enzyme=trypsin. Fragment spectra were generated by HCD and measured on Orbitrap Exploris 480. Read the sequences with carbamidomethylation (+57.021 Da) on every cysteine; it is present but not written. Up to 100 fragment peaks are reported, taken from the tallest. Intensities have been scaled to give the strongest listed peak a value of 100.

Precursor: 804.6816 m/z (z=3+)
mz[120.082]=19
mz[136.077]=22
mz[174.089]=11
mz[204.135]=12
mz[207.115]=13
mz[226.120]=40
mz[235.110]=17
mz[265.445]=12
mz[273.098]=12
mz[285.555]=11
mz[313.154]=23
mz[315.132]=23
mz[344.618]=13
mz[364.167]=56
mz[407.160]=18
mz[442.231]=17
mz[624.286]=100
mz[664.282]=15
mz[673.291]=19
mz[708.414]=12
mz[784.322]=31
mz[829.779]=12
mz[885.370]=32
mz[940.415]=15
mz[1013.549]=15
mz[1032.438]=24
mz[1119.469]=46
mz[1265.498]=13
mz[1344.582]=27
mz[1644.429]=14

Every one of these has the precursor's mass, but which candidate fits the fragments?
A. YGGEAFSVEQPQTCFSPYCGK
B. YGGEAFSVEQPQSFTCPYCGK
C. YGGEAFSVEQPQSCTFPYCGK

B, which is YGGEAFSVEQPQSFTCPYCGK.

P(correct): 0.99
Explained peaks:
624.29: y5
364.17: y3
1119.47: y9
226.12: QP internal
885.37: y7
784.32: y6
1344.58: y11
1032.44: y8
313.15: PQS internal
315.13: GGEA internal
136.08: Imm-Y
120.08: Imm-F
407.16: b4
235.11: FS internal
940.42: b9
664.28: y11-NH3^2
207.12: FS-CO internal
204.14: y2